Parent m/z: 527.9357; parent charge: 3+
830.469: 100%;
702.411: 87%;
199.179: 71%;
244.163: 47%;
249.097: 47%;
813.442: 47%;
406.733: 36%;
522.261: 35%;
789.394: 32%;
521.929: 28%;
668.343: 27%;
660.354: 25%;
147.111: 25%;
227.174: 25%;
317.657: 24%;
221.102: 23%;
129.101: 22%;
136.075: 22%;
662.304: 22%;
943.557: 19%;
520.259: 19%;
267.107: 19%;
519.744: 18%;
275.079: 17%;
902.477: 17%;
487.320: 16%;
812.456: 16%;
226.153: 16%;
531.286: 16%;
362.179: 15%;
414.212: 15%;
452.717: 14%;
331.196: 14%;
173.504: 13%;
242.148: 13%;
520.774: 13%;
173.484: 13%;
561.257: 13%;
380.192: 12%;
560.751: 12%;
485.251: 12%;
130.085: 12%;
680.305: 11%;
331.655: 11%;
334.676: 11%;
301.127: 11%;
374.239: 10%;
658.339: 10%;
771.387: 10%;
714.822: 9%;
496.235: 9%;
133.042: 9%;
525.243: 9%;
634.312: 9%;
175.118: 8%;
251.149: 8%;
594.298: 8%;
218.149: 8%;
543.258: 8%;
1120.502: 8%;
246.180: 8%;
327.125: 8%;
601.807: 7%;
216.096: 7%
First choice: EHLYHLESELSPK
Chance of being right: 0.99
Mods: none | Calculated mass: 1580.7835 Da | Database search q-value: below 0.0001 | From protein: MYG1 exonuclease (Myg1, Q9JK81) | Location: 273-285 | Taxon: Mus musculus
Ions assigned: 129.10 y1-18, 130.09 y1-17, 136.08 immonium Y, 147.11 y1, 226.15 y2-18, 244.16 y2, 249.10 b2-18, 267.11 b2, 331.20 y3, 331.66 b5-18^2+, 362.18 b3-18, 380.19 b3, 414.21 HLY internal, 452.72 b7-18^2+, 496.24 b8-18^2+, 521.93 parent-18^3+, 522.26 parent-17^3+, 525.24 b4-18, 543.26 b4, 560.75 b9-18^2+, 561.26 b9-18^2+ isotope, 601.81 y10^2+, 658.34 y11^2+, 660.35 y6, 662.30 b5-18, 680.31 b5, 771.39 y7-18, 789.39 y7, 902.48 y8, 1120.50 b9-18
Another precursor seems to contribute: LLQSQLQVK (2+, m/z 528.82): 227.17 b2, 246.18 y2, 374.24 y3, 487.32 y4, 702.41 y6, 830.47 y7, 943.56 y8

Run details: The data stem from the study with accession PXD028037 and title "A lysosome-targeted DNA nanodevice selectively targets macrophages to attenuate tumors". The origin of the sample is Mus musculus. The protein sample was treated with trypsin for digestion. The peptide ions were fragmented by HCD; the mass spectrometer was Orbitrap Fusion Lumos.